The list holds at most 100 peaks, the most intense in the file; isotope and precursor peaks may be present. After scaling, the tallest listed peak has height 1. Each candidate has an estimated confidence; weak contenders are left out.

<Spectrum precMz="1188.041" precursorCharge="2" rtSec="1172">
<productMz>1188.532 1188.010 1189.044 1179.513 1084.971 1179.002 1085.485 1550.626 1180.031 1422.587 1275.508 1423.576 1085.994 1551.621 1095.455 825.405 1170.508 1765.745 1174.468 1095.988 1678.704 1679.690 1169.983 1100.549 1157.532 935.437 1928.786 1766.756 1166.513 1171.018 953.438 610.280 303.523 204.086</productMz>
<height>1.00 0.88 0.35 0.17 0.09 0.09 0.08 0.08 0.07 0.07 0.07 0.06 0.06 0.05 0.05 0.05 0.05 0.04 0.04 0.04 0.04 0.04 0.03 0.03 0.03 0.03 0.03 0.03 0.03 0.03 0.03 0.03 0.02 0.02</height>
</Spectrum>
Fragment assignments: y11 at 1174.47, y12 +T at 1275.51, y13 +F at 1422.59, y14 +Q at 1550.63, y15 +K at 1678.70, y16 +S at 1765.75, y17 +Y at 1928.79, y20^2 +SSS at 1095.46, b6 at 610.28, b8 +SK at 825.41, b9 +Q at 953.44, b10 +F at 1100.55, b20^2 at 1084.97, b9-H2O at 935.44, precursor-H2O^2 at 1179.00, precursor-NH3^2 at 1179.51, precursor^2 at 1188.01, b20^2 13C at 1085.49, b20^2 13C2 at 1085.99, precursor-NH3^2 13C at 1180.03, precursor^2 13C at 1188.53, precursor^2 13C2 at 1189.04, y13 13C at 1423.58, y14 13C at 1551.62, y15 13C at 1679.69, y16 13C at 1766.76
Putative peptide: GKSSSYSKQFTSSTSYNRGDST, 0.90
Modifications: none; Chemical formula: C98H151N29O40; Calculated monoisotopic mass: 2374.0673 Da; Matched intensity: 93%; Backbone bonds with an ion: 9 of 21; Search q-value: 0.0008

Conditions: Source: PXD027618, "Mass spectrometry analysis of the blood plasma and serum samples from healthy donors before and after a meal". The sample analysed here came from Homo sapiens. Recorded for this sample: material: blood serum; clinical group: healthy; extract: endogenous peptides (below 10 kDa ultrafiltrate, C18 desalted). These peptides were analyzed without prior protease digestion. Measured on Q Exactive HF.